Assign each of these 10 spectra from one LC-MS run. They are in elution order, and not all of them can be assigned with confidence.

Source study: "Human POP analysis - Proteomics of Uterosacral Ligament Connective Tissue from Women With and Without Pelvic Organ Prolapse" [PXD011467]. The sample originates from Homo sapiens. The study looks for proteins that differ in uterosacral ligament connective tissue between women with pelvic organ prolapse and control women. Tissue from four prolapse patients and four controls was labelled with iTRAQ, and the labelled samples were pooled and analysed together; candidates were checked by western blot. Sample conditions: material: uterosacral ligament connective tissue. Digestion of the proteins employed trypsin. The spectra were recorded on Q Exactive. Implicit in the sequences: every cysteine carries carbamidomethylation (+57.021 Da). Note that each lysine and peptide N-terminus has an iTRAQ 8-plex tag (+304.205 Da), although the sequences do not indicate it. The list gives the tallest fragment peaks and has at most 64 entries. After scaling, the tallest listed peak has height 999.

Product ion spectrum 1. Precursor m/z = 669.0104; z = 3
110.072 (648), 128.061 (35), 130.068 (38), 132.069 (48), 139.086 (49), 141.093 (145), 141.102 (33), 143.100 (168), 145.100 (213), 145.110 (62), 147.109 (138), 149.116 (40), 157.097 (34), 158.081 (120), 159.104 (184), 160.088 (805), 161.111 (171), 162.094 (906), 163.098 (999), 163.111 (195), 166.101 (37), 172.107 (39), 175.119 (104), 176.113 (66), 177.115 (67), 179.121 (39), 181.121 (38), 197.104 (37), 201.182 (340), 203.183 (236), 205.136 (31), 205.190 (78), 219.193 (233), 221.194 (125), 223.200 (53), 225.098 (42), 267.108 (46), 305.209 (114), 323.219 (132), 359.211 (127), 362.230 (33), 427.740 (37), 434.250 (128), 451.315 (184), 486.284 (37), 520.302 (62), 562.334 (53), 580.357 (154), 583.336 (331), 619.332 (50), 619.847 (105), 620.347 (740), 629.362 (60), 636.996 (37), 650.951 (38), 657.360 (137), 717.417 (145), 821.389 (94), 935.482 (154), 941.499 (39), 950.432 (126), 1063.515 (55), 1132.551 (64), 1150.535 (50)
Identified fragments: 451.315 [y1 +K] | 580.357 [y2 +E] | 717.417 [y3 +H] | 359.211 [y3^2+] | 427.740 [y4^2+ +H] | 941.499 [y5 +S] | 434.250 [b1 +E] | 619.332 [b3 +QG] | 821.389 [b5 +SD] | 950.432 [b6 +E] | 1063.515 [b7 +I] | 110.072 [imm. H] | 305.209 [tag ion]
Match: EQGSDEISHHEK selected as M+1
Confidence: 0.99
Molecular formula: C70[13C]14H134N24[15N]2O30; Bond coverage: 9 of 11; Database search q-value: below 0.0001; Source protein: Caldesmon (CALD1, Q05682); Position in protein: 245-256; Species: Homo sapiens; Order not fixed by the main ion series: Q2-G3, S4-D5

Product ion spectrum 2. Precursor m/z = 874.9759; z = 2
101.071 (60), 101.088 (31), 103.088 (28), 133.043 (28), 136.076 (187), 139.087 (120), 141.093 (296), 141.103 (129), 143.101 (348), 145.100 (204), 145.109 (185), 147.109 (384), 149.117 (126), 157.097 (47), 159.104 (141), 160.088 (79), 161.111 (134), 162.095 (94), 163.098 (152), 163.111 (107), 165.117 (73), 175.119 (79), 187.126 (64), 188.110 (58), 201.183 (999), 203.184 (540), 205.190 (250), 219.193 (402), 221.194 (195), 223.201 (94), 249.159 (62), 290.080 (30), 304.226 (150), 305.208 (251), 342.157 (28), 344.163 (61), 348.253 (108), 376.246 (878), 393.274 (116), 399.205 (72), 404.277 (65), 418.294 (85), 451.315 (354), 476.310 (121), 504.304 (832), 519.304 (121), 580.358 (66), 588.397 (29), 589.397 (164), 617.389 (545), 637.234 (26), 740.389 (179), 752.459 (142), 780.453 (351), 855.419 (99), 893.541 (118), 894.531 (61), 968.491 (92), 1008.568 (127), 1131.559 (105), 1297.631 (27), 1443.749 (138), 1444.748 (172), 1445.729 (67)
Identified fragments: 451.315 [y1 +K] | 580.358 [y2 +E] | 740.389 [y3 +C] | 855.419 [y4 +D] | 968.491 [y5 +I] | 1131.559 [y6 +Y] | 376.246 [b1 +A] | 504.304 [b2 +Q] | 617.389 [b3 +L] | 780.453 [b4 +Y] | 893.541 [b5 +I] | 1008.568 [b6 +D] | 1297.631 [b8 +CE] | 348.253 [a1] | 476.310 [a2] | 589.397 [a3] | 752.459 [a4] | 101.071 [imm. Q] | 133.043 [imm. C(cam)] | 136.076 [imm. Y] | 305.208 [tag ion]
Match: AQLYIDCEK selected as M+1
Confidence: 0.99
Molecular formula: C63[13C]14H126N18[15N]2O23S; Bond coverage: 8 of 8; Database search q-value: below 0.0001; Source protein: Thrombospondin-1 (THBS1, P07996); Position in protein: 165-173; Species: Homo sapiens; Order not fixed by the main ion series: none

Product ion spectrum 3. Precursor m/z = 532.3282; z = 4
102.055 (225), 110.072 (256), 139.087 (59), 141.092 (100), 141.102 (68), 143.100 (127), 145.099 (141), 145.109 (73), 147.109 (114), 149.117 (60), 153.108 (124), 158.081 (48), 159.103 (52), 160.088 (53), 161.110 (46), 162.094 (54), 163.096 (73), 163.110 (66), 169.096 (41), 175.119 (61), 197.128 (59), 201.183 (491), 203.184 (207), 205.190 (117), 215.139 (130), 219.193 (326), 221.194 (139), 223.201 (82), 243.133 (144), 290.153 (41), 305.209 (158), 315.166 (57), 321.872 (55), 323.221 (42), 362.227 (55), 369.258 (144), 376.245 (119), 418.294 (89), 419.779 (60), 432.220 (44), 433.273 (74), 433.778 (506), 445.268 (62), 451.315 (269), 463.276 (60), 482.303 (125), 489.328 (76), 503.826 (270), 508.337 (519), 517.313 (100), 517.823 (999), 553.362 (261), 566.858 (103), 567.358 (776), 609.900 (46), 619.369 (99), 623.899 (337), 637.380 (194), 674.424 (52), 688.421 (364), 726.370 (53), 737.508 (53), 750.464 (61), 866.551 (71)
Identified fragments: 451.315 [y1 +K] | 508.337 [y2 +G] | 637.380 [y3 +E] | 750.464 [y4 +L] | 737.508 [b1 +K] | 369.258 [b1^2+] | 866.551 [b2 +E] | 433.778 [b2^2+] | 482.303 [b3^2+ +P] | 517.823 [b4^2+ +A] | 567.358 [b5^2+ +V] | 623.899 [b6^2+ +L] | 688.421 [b7^2+ +E] | 619.369 [y3-H2O] | 141.102 [internal PA-CO] | 169.096 [internal PA] | 215.139 [internal LE-CO] | 243.133 [internal LE] | 102.055 [imm. E] | 305.209 [tag ion]
Match: KEPAVLELEGK selected as M+1
Confidence: 0.99
Molecular formula: C75[13C]21H165N22[15N]3O27; Bond coverage: 10 of 10; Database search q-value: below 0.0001; Source protein: Adenylyl cyclase-associated protein 1 (CAP1, Q01518); Position in protein: 317-327; Species: Homo sapiens; Order not fixed by the main ion series: none

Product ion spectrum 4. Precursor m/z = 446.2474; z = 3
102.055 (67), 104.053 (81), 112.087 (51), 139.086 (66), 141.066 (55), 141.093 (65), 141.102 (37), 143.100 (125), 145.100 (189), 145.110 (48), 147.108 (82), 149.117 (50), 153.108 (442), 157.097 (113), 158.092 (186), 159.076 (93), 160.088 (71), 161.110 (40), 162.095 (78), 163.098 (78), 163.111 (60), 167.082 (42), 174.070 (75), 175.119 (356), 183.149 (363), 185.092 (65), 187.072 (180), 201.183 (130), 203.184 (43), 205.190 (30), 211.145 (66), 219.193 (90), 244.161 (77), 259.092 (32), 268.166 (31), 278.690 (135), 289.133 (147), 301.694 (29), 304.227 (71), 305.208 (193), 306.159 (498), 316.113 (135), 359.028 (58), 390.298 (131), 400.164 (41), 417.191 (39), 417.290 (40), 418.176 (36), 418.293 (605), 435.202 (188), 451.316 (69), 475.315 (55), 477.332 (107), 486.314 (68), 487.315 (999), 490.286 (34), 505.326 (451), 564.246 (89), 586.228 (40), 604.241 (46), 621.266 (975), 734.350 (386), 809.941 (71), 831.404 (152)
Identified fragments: 175.119 [y1 +R] | 306.159 [y2 +M] | 435.202 [y3 +E] | 564.246 [y4 +E] | 621.266 [y5 +G] | 734.350 [y6 +L] | 831.404 [y7 +P] | 418.293 [b1 +L] | 505.326 [b2 +S] | 158.092 [y1-NH3] | 289.133 [y2-NH3] | 417.191 [y3-H2O] | 418.176 [y3-NH3] | 604.241 [y5-NH3] | 487.315 [b2-H2O] | 390.298 [a1] | 477.332 [a2] | 157.097 [internal SP-CO] | 159.076 [internal GE-CO] | 167.082 [internal SP-H2O] | 183.149 [internal PL-CO] | 185.092 [internal SP] | 187.072 [internal GE] | 211.145 [internal PL] | 259.092 [internal EE] | 268.166 [internal PLG] | 316.113 [internal GEE] | 102.055 [imm. E] | 104.053 [imm. M] | 112.087 [imm. R-NH3]
Match: LSPLGEEMR selected as M+1
Confidence: 0.99
Molecular formula: C50[13C]7H98N15[15N]O18S; Bond coverage: 8 of 8; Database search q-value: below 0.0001; Source protein: Apolipoprotein A-I (APOA1, P02647); Position in protein: 165-173; Species: Homo sapiens; Order not fixed by the main ion series: none

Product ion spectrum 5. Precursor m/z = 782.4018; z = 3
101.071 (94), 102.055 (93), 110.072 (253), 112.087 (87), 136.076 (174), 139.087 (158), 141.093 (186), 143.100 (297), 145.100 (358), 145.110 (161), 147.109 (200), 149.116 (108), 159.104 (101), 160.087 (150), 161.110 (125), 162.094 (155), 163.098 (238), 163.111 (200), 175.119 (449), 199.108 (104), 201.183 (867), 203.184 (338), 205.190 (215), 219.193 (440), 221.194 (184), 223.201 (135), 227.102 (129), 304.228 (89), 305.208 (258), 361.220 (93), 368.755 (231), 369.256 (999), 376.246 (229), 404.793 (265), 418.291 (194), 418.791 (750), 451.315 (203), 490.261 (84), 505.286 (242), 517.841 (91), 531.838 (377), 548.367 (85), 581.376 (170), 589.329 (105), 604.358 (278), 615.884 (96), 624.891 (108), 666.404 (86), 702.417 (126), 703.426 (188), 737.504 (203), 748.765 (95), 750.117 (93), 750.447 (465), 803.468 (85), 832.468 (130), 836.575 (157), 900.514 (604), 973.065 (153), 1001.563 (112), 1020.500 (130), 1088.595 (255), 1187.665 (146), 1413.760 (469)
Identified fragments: 175.119 [y1 +R] | 376.246 [b1 +A] | 505.286 [b2 +E] | 604.358 [b3 +V] | 703.426 [b4 +V] | 832.468 [b5 +E] | 101.071 [imm. Q] | 102.055 [imm. E] | 112.087 [imm. R-NH3] | 136.076 [imm. Y] | 305.208 [tag ion]
Match: AEVVETTQVYTEEETRR selected as M+1
Confidence: 0.80

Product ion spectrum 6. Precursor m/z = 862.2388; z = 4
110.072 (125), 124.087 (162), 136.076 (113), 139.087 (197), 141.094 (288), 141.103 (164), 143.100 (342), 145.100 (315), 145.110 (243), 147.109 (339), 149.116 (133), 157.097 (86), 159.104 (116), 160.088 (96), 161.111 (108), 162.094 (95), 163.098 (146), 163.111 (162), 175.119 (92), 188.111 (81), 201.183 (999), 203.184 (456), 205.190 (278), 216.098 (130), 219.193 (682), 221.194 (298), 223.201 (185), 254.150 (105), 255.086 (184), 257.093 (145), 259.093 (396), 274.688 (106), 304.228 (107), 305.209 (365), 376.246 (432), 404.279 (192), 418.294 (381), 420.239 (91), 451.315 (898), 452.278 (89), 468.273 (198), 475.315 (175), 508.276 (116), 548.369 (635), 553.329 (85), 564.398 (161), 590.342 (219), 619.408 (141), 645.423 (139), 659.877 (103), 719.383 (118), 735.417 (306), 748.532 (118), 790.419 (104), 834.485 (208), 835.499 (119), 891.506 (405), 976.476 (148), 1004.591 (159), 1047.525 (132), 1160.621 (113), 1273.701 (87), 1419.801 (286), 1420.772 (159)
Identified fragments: 451.315 [y1 +K] | 548.369 [y2 +P] | 274.688 [y2^2+] | 619.408 [y3 +A] | 418.294 [b1 +I] | 735.417 [b4 +STE] | 834.485 [b5 +V] | 891.506 [b6 +G] | 1004.591 [b7 +I] | 305.209 [tag ion]
Match: ISTEVGITNVDLSTVDKDQSIAPK selected as M+3
Confidence: 0.80

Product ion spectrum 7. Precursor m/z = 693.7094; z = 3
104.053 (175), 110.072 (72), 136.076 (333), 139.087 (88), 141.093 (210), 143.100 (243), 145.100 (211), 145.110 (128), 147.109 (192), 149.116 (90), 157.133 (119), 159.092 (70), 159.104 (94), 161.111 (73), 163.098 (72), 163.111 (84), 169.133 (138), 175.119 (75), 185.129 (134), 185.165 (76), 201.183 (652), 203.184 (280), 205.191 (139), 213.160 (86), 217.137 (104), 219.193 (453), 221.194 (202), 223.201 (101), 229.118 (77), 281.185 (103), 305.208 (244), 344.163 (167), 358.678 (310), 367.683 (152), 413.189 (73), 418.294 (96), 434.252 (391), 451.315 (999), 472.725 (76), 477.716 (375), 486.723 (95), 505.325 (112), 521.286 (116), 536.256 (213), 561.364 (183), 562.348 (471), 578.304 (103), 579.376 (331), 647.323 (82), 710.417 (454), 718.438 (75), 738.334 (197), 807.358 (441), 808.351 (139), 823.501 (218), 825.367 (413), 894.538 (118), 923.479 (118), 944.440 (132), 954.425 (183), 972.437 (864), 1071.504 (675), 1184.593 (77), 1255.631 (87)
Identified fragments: 451.315 [y1 +K] | 579.376 [y2 +Q] | 710.417 [y3 +M] | 823.501 [y4 +L] | 894.538 [y5 +A] | 434.252 [b1 +E] | 521.286 [b2 +S] | 578.304 [b3 +G] | 738.334 [b4 +C] | 825.367 [b5 +S] | 972.437 [b6 +F] | 1071.504 [b7 +V] | 1184.593 [b8 +L] | 1255.631 [b9 +A] | 561.364 [y2-H2O] | 562.348 [y2-NH3] | 807.358 [b5-H2O] | 954.425 [b6-H2O] | 944.440 [a6] | 157.133 [internal LA-CO] | 185.129 [internal LA] | 185.165 [internal VL-CO] | 213.160 [internal VL] | 104.053 [imm. M]
Match: ESGCSFVLALMQK selected as M+1
Confidence: 0.99
Molecular formula: C77[13C]14H152N22[15N]2O26S2; Bond coverage: 12 of 12; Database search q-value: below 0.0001; Source protein: Calpain-1 catalytic subunit (CAPN1, P07384); Position in protein: 414-426; Species: Homo sapiens; Order not fixed by the main ion series: none

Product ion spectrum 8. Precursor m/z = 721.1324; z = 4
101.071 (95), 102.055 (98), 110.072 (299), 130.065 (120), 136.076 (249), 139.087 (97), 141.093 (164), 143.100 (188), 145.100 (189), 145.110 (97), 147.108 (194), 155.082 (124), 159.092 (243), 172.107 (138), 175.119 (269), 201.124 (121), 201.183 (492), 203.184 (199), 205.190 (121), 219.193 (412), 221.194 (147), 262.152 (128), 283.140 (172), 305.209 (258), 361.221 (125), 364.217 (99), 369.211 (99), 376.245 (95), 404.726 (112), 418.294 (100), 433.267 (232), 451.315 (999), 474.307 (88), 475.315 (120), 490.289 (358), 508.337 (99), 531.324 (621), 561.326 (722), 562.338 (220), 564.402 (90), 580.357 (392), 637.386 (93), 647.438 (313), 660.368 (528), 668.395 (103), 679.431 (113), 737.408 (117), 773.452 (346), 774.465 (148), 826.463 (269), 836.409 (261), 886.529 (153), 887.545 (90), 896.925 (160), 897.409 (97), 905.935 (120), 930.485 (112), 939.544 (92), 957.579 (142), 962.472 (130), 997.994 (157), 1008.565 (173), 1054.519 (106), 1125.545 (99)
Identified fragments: 175.119 [y1 +R] | 262.152 [y2 +S] | 361.221 [y3 +V] | 474.307 [y4 +L] | 531.324 [y5 +G] | 660.368 [y6 +E] | 773.452 [y7 +L] | 886.529 [y8 +L] | 957.579 [y9 +A] | 433.267 [b1 +Q] | 490.289 [b2 +G] | 561.326 [b3 +A] | 905.935 [b17^2+] | 962.472 [b18^2+ +L] | 997.994 [b19^2+ +A] | 1054.519 [b20^2+ +L] | 172.107 [y3-H2O^2+] | 939.544 [y9-H2O] | 896.925 [b17-H2O^2+] | 897.409 [b17-NH3^2+] | 283.140 [internal PGQ] | 101.071 [imm. Q] | 102.055 [imm. E] | 110.072 [imm. H]
Match: QGAPGQGGGGGLSHEDTLALLEGLVSR selected as M+1
Confidence: 0.99
Molecular formula: C115[13C]7H202N37[15N]O42; Bond coverage: 13 of 26; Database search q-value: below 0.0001; Source protein: SUN domain-containing protein 2 (SUN2, Q9UH99); Position in protein: 312-338; Species: Homo sapiens; Order not fixed by the main ion series: P4-T17

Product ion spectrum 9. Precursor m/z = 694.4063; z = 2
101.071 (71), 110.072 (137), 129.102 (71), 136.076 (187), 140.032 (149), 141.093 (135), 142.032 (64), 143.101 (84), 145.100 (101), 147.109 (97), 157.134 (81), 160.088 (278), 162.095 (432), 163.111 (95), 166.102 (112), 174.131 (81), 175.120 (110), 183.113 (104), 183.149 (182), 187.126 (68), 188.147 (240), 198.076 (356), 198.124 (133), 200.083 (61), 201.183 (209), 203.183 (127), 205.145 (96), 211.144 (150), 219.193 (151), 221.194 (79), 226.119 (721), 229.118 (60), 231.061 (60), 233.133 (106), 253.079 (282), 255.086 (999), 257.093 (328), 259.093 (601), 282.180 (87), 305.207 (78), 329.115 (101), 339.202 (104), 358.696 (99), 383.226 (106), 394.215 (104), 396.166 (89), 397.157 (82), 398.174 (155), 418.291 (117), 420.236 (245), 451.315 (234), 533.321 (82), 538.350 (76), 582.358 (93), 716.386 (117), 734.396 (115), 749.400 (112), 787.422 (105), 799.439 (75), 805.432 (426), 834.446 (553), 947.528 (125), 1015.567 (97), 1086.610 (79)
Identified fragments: 420.236 [b1 +D] | 533.321 [b2 +L] | 734.396 [b5 +GGS] | 805.432 [b6 +A] | 1015.567 [b8 +PL] | 1086.610 [b9 +A] | 716.386 [b5-H2O] | 787.422 [b6-H2O]
Match: DLGGSAPLAIGL
Confidence: 0.75

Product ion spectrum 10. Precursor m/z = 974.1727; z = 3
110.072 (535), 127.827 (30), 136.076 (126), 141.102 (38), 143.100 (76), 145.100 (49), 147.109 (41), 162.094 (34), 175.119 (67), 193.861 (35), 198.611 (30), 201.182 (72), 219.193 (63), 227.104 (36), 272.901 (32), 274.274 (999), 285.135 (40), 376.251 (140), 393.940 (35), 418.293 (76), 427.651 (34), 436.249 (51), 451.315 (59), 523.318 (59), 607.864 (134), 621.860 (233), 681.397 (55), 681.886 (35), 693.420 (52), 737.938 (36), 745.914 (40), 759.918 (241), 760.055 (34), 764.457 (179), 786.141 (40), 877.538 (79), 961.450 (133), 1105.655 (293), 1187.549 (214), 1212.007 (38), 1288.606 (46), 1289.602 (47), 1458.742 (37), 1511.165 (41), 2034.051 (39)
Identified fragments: 175.119 [y1 +R] | 961.450 [y9] | 1187.549 [y11 +PE] | 1288.606 [y12 +T] | 376.251 [b1 +A] | 523.318 [b2 +F] | 693.420 [b4 +LG] | 764.457 [b5 +A] | 877.538 [b6 +L] | 1105.655 [b8 +LD] | 621.860 [b9^2+ +H] | 759.918 [b11^2+ +FE] | 227.104 [internal PE] | 285.135 [internal HF] | 110.072 [imm. H] | 1289.602 [y12 13C]
Match: AFLGALLDHFEITPEPETSVTGDR selected as M+1
Confidence: 0.99
Molecular formula: C124[13C]7H203N32[15N]O42; Bond coverage: 12 of 23; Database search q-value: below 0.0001; Source protein: Collagen alpha-6(VI) chain (COL6A6, A6NMZ7); Position in protein: 1986-2009; Species: Homo sapiens; Order not fixed by the main ion series: L3-G4, L7-D8, F10-E11, P14-E15, P16-D23